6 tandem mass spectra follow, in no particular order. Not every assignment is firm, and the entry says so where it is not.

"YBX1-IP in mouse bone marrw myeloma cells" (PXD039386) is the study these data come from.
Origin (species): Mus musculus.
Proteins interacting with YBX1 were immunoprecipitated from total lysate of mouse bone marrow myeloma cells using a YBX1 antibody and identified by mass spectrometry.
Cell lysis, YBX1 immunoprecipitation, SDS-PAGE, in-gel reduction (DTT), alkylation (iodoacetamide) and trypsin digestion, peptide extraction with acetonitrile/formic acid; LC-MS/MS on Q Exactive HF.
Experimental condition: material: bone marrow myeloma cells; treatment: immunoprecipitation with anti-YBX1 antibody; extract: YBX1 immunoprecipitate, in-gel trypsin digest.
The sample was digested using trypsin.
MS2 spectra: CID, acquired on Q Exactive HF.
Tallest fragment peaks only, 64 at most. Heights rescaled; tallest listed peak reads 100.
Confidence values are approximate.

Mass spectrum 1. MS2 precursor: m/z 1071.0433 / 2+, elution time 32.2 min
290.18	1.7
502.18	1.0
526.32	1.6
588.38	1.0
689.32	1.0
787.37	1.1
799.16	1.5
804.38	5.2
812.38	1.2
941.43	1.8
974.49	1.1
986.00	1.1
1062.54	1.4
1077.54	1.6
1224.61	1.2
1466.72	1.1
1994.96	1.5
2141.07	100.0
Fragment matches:
mz,ion
1077.54,y9
1224.61,y10 +F
1466.72,y12 +EL
804.38,b6
941.43,b15++
1994.96,b16 +L
290.18,a2
1062.54,parent-NH3++
2141.07,parent
Peptide call: [Carbamidomethyl]-FIIDEELFGQTHQHELK 30%; alternatively something unlisted 70%

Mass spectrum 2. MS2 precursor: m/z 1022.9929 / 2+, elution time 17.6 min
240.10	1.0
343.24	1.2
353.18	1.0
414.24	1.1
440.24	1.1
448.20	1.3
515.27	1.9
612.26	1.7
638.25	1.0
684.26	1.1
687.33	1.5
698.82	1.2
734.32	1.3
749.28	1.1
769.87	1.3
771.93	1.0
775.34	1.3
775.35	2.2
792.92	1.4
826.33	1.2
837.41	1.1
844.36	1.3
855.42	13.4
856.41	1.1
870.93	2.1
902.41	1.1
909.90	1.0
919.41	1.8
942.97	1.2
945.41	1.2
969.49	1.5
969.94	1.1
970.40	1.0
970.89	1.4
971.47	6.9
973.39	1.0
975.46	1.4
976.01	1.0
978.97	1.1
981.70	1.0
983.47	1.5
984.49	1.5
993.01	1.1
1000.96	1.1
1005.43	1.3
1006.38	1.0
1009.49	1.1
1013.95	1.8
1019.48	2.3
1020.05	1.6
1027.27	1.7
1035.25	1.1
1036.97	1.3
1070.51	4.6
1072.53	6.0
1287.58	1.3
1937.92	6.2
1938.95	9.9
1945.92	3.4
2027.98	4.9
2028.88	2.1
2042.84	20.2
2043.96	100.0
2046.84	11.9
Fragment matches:
mz,ion
343.24,y3 +VPK
515.27,y5 +GD
855.42,y8 +PQN[Deamidated]
983.47,y9 +Q
1070.51,y10 +S
902.41,y17++
775.35,b7
975.46,b9 +SL
1287.58,b12 +SQP
837.41,y8-H2O
353.18,b3-H2O
844.36,b8-H2O
Peptide call: LQETSDTSLSQPQN[Deamidated]GDVPK 85%; alternatively something unlisted 15%

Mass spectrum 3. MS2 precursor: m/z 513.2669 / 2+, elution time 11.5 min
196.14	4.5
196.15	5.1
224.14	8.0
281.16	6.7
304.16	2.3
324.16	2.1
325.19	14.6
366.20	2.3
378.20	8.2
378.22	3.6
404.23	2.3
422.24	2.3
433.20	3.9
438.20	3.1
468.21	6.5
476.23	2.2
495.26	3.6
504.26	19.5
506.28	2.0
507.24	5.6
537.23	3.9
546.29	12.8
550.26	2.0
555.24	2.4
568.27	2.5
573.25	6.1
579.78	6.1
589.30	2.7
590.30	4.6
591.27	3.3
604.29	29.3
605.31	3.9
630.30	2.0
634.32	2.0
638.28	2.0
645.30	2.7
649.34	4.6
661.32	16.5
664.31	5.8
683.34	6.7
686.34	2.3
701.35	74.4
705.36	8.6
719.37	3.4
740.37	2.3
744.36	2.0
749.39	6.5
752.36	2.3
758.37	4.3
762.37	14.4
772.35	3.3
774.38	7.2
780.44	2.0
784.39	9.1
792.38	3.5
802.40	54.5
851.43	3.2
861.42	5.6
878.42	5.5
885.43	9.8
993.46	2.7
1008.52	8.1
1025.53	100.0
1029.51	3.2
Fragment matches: no assignments
Peptide call: no confident match

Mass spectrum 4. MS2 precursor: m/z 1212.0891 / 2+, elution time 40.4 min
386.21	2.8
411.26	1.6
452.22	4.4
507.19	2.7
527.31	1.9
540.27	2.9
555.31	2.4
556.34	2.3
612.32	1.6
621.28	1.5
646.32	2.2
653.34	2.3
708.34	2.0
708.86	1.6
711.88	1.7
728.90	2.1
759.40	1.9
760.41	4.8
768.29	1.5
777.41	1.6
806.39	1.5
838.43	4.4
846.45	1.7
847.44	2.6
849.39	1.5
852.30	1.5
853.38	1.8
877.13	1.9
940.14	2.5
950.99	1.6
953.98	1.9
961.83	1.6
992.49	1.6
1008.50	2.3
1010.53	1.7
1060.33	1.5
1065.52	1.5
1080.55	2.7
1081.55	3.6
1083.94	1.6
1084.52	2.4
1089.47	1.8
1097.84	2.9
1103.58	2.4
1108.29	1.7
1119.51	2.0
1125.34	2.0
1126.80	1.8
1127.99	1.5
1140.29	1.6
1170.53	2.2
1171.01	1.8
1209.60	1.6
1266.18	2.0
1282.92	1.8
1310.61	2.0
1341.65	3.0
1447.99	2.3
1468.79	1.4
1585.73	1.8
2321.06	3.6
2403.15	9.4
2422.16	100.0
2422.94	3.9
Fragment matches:
mz,ion
452.22,y4
838.43,y7 +WIS
555.31,b6
612.32,b7 +G
759.40,b8 +F
846.45,b9 +S
1080.55,b11 +YA
1209.60,b12 +E
760.41,b8 13C
Peptide call: LAAEGLGFSYAEPNYWISYGGR at M+2 70%; alternatively LAAEGLGFSYAEPN[Deamidated]YWISYGGR at M+1 10%; alternatively something unlisted 20%

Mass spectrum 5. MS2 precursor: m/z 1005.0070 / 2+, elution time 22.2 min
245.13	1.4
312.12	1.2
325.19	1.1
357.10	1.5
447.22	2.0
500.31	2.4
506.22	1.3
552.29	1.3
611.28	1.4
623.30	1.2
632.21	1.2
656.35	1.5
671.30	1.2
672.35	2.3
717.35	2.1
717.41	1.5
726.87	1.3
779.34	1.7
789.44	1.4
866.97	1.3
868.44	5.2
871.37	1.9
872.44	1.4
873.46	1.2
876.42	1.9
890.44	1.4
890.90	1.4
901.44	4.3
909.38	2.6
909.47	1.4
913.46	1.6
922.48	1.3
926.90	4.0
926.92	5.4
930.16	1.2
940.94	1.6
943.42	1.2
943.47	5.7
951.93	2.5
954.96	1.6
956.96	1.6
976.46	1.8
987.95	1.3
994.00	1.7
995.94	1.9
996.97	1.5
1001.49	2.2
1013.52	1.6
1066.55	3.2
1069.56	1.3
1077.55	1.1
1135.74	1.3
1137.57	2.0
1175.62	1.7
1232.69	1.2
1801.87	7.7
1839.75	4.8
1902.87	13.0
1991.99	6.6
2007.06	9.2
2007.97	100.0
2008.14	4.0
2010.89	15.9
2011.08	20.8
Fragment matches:
mz,ion
868.44,y8
1066.55,y10 +PT
1137.57,y11 +A
500.31,b5
672.35,b7 +N[Deamidated]G
872.44,b9 +EA
943.47,b10 +A
Peptide call: LTTLAN[Deamidated]GEAAPTPPPDSEVK 60%; alternatively something unlisted 40%

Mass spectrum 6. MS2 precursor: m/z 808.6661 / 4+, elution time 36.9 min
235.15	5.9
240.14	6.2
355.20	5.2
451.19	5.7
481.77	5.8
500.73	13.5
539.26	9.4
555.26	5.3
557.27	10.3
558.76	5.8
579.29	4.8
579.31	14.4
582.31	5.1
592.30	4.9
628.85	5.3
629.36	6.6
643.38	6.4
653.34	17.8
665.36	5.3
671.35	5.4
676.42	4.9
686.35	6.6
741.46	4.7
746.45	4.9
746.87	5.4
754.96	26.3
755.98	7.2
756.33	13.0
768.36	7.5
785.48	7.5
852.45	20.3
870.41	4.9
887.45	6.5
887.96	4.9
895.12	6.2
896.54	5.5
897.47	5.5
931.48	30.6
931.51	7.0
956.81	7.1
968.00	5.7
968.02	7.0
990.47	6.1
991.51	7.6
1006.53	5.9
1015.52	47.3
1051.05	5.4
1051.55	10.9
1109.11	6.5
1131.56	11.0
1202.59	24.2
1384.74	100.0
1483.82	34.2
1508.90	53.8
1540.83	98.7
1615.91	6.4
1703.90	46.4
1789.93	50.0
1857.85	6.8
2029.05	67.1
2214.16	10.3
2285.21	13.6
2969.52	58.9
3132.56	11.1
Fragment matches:
mz,ion
539.26,y5
579.31,y10++
1384.74,y13 +GAV
1483.82,y14 +V
1540.83,y15 +G
1703.90,y16 +Y
852.45,y16++
931.48,y18++ +AS
1015.52,y20++ +PA
1051.05,y21++ +A
2214.16,y22 +L
2285.21,y23 +A
956.81,y28+++
2969.52,y29 +T
3132.56,y30 +Y
1131.56,b10
1202.59,b11 +A
887.45,y17-NH3++
1006.53,y20-H2O++
500.73,b9-H2O++
557.27,b10-H2O++
235.15,a2
240.14,int APA
451.19,int YTAD
582.31,int PYHAL
653.34,int PYHALA
1051.55,y21++ 13C
Peptide call: VYTADPYHALAPAASYGVGAVASLYR[Dimethyl]GGYSR 35%; alternatively something unlisted 65%